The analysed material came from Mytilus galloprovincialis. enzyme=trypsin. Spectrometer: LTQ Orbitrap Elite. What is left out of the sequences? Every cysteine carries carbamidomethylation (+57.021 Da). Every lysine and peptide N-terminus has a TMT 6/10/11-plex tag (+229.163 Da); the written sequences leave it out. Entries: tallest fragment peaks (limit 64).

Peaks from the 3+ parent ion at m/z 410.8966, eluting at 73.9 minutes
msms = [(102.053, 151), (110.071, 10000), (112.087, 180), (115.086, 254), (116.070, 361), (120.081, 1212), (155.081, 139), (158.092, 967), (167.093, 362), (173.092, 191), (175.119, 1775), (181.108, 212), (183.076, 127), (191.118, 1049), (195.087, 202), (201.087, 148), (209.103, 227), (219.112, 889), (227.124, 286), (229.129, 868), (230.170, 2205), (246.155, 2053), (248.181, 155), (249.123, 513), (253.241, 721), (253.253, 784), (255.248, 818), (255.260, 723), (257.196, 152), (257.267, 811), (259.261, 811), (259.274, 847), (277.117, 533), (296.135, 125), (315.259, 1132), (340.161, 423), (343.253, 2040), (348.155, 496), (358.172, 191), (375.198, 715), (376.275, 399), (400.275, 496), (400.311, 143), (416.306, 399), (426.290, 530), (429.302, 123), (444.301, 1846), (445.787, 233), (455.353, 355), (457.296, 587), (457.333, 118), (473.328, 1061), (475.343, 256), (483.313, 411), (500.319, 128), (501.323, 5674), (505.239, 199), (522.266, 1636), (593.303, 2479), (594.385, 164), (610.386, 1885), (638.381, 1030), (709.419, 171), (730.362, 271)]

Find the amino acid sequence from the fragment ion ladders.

The neutral mass is 1229.668 Da for the 3+ precursor at m/z 410.8966.

y series read C-terminus first; origin at water plus a proton (19.018):
y1 175.119: +156.101 = R
y2 246.155: +71.036 = A
y3 375.198: +129.043 = E
y4 522.266: +147.068 = F
y5 593.303: +71.037 = A
y6 730.362: +137.059 = H
Final y -> MH+: 500.31 = an open gap

For the b series, read from the N-terminus and start from a proton (1.007):
b1 343.253: +342.246 = L/I with the terminal +229.16
b2 444.301: +101.048 = T
b3 501.323: +57.022 = G
b4 638.381: +137.058 = H
b5 709.419: +71.038 = A

For the matched peptide, LTGHAFEAR, the calculated mass is 1229.672 Da. The masses do not tell L from I, so that choice is not read from the ladders.

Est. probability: 99%
Fragment ions: 110.071 H immonium | 501.323 b3+ | 593.303 y5+ | 230.170 tag ion | 246.155 y2+ | 343.253 b1+ | 610.386 a4+ | 444.301 b2+ | 175.119 y1+ | 522.266 y4+ | 120.081 F immonium | 315.259 a1+ | 473.328 a3+ | 191.118 int AF-CO | 638.381 b4+ | 158.092 y1-NH3+ | 219.112 int AF | 229.129 y2-NH3+ | 375.198 y3+ | 277.117 int FE | 426.290 b2-H2O+ | 249.123 int FE-CO | 348.155 int AFE | 483.313 b3-H2O+ | 416.306 a2+ | 167.093 int GH-CO | 730.362 y6+ | 209.103 int HA | 181.108 int HA-CO | 195.087 int GH | 505.239 y4-NH3+ | 358.172 y3-NH3+ | 173.092 int EA-CO | 112.087 R-NH3 immonium | 709.419 b5+ | 201.087 int EA | 183.076 int EA-H2O | 296.135 int TGH